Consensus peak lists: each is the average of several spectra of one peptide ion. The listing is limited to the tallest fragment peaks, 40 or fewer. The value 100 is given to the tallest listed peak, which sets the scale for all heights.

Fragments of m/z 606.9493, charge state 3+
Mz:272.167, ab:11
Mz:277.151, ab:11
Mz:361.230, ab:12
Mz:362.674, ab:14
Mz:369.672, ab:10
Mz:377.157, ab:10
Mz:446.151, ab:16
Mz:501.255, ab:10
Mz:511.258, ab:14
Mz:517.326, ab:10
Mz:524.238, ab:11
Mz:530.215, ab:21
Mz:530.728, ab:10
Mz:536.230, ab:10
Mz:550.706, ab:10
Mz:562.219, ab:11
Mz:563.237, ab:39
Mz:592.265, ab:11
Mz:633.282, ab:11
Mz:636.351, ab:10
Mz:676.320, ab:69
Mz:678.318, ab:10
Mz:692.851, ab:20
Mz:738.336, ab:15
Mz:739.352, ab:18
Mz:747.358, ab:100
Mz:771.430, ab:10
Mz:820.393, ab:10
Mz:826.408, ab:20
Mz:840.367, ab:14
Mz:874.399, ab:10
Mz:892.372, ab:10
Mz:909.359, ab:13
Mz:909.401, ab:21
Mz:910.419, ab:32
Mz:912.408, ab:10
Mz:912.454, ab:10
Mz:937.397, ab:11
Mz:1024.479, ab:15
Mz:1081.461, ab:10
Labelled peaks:
377.157,y3+
563.237,y4+
676.320,y5+
747.358,y6+
910.419,y7+
277.151,b2+
738.336,b6+
909.401,b8+
592.265,b5-NH3+
892.372,b8-NH3+
530.215,internal LWDD
Candidate: IYAFNEGNYALWDDK
Chance of being right: 0.99
Mods: none; Chemical formula: C85H115N19O26; Monoisotopic mass: 1817.8261 Da; Backbone bonds with an ion: 7 of 14; Order not shown by the fragments: I1-Y2, A3-E6, G7-N8, D13-K15

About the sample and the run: The sample originates from Zea mays. The spectra were recorded with CID fragmentation.